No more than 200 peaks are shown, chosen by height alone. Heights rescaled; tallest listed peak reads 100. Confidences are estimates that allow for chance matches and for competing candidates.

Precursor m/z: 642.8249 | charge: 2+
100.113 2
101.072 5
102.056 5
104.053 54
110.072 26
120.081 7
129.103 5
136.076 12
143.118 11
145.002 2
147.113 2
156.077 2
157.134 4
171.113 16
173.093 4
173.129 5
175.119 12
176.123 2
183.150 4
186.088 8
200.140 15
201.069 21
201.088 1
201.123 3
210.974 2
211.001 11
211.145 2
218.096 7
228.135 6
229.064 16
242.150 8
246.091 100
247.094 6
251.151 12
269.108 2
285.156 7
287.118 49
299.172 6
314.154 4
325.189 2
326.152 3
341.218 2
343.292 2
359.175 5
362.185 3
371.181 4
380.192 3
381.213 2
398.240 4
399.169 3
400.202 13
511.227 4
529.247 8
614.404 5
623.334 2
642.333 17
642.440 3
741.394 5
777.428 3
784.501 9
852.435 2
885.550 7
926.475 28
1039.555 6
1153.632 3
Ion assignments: y2 +HM = 287.118, y3 +L = 400.202, y4 +E = 529.247, y6 +VL = 741.394, y8 +GQ = 926.475, y9 +I = 1039.555, b2 +MN = 246.091, b3 +I = 359.175, y2-H2O = 269.108, y7-NH3 = 852.435, b2-NH3 = 229.064, b4-NH3 = 399.169, a2 = 218.096, int IG-CO = 143.118, int IG = 171.113, int GQ = 186.088, int NI-CO = 200.140, int NI = 228.135, int LH = 251.151, int NIG = 285.156, int IGQ = 299.172, int QVL = 341.218, int ELH-H2O = 362.185, int ELH = 380.192, int IGQV = 398.240, imm(Q) = 101.072, imm(E) = 102.056, imm(M) = 104.053, imm(H) = 110.072, b2 M+1 = 247.094
Interpretation: MNIGQVLELHM
Confidence in the match: 99%
Modified residues: none; Elemental formula: C55H93N15O16S2; Calculated monoisotopic mass: 1283.6366 Da; Matched intensity: 70%; Protein: DNA-directed RNA polymerase subunit beta (rpoB, P37870); Species: Bacillus subtilis; Cleavage: one end was not made by the enzyme; Residues the ladder does not order: M1-N2, G4-Q5, V6-L7, H10-M11

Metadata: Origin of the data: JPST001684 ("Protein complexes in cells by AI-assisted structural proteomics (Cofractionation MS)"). The sample was sourced from Bacillus subtilis subsp. subtilis str. 168. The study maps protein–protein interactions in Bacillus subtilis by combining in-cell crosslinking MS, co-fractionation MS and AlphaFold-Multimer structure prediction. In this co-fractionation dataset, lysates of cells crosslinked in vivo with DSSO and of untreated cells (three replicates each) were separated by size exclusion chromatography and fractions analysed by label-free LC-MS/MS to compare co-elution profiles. Experimental condition: strain: 168. For digestion, trypsin was used. MS/MS acquired on Q Exactive.